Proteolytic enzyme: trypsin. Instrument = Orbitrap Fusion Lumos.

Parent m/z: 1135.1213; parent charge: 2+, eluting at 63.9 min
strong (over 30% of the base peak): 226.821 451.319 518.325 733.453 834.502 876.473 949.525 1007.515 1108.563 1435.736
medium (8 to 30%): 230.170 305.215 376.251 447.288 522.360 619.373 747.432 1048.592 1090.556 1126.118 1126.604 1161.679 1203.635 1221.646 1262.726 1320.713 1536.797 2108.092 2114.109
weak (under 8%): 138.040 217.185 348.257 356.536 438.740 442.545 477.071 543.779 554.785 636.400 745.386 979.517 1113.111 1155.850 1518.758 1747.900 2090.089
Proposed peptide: [TMTpro]-AAATQEMTLVDTPNAK[TMTpro]
Conf.: secure
Modified residues: a TMTpro tag on the N-terminus and a TMTpro tag on K16
Precursor error: -0.0 ppm
Matched intensity: 82%
Backbone bonds with an ion: 15 of 15
Peak assignments: cleaved tag (305.22), a1 (348.26), b1 (376.25), b2 (447.29), y1 (451.32), b3 (518.33), y2 (522.36), b4 (619.37), y3 (636.40), y4 (733.45), b5 (747.43), y5 (834.50), b6 (876.47), y6 (949.53), a7 (979.52), b7 (1007.52), y7 (1048.59), b8-H2O (1090.56), b8 (1108.56), p-H2O 2+ (1126.12), p-NH3 2+ (1126.60), y8 (1161.68), b9-H2O (1203.64), b9 (1221.65), y9 (1262.73), b10 (1320.71), b11 (1435.74), b12 (1536.80), b14 (1747.90)